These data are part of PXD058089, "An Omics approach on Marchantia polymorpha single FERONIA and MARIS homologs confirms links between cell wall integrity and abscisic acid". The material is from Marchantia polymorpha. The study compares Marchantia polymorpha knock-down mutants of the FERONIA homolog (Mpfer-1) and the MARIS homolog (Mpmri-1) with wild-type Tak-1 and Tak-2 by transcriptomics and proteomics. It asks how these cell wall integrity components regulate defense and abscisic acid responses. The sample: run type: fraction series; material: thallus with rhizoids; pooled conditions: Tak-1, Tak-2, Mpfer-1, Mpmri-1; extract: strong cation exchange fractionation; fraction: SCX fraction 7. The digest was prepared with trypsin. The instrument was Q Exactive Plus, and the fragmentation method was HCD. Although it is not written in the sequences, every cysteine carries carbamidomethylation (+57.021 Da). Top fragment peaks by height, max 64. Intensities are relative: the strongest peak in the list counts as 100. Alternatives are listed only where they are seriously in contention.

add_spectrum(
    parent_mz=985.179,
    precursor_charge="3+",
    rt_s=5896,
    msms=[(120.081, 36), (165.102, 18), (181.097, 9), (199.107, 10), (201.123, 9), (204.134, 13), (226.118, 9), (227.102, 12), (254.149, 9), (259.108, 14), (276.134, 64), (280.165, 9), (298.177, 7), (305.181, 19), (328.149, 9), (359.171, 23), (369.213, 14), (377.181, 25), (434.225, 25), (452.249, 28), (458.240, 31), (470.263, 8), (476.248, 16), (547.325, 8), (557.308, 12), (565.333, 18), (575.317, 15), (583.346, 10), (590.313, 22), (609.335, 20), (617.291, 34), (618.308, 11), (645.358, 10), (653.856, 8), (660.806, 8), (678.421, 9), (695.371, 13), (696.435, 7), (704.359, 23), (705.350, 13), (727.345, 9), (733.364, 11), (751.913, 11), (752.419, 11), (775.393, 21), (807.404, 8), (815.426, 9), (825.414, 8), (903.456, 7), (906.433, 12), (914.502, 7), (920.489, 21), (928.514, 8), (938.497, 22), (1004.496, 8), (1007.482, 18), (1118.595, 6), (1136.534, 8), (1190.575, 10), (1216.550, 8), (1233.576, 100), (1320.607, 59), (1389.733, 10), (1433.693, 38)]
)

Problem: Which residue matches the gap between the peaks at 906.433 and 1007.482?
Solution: The step is 101.049; threonine (T) has residue mass 101.048 and matches it.

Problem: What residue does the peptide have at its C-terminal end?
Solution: K = lysine.

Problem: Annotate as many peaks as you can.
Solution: y2 at 204.134; y3 at 305.181; y4 at 434.225; y6 at 590.313; y7 at 704.359; y8 at 775.393; y9 at 906.433; y10 at 1007.482; y11 at 1136.534; y12 at 1233.576; y12^2+ at 617.291; y13 at 1320.607; y13^2+ at 660.806; y14 at 1433.693; b2 at 276.134; b3 at 377.181; b4 at 476.248; b5 at 575.317; b7 at 825.414; b8 at 938.497; y12-NH3 at 1216.550; b2-NH3 at 259.108; b3-H2O at 359.171; b4-H2O at 458.240; b5-H2O at 557.308; b7-H2O at 807.404; b8-H2O at 920.489; b10-H2O at 1118.595; b13-H2O at 1389.733; a5 at 547.325; int PT-H2O at 181.097; int PT at 199.107; int TV at 201.123; int PE at 227.102; int PTV-H2O at 280.165; int PTV at 298.177; int PET at 328.149; int PTVA at 369.213; int PTVAT at 470.263; int PTVATI at 583.346; Imm-F at 120.081

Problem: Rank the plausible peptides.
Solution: FQTVVSYLPTVATILSPETMANGVETGK [99%]

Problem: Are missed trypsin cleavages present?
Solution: None.

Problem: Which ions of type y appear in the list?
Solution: y2, y3, y4, y6, y7, y8, y9, y10, y11, y12, y13 and y14.

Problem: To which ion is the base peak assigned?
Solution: The ion observed at m/z 1233.576 is y12. It represents the last 12 residues (PETMANGVETGK), charge 1+.

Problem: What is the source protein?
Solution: ATP synthase subunit gamma, mitochondrial (Mp_7g05150, A0AAF6BWB4), residues 212 to 239 (shared; other genes: 2).